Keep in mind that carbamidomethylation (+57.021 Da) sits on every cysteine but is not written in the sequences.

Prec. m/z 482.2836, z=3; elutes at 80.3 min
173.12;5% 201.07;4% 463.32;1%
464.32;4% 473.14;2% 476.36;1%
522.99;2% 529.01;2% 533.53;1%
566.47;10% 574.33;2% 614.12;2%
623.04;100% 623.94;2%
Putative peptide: SLLSGVEKLSNAVK (0.90)
Modifications: none
Calculated monoisotopic mass: 1443.8297 Da
Backbone bonds with an ion: 3 of 13
Source protein: Chaperonin GroEL (groEL, P0C923)
Position in protein: 14-27
Taxon: Borreliella burgdorferi
Observed mass: 1443.829 Da
Interpreted peaks: y12^2 (623.04) | y11^2 (566.47) | a2 (173.12) | b9^2 (464.32) | b2 (201.07)

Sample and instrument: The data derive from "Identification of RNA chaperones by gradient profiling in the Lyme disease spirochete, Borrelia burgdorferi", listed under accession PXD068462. This one is from Borreliella burgdorferi. Recorded for this sample: run type: fraction series; strain: B31-5A4; material: cell lysate; medium: BSK-II medium; extract: glycerol gradient 10-40% fraction; fraction: fraction 5. Cleavage enzyme: trypsin. Recorded with CID fragmentation (instrument: LTQ Orbitrap Velos). Fragments were measured at unit resolution, so match them within 0.5 m/z.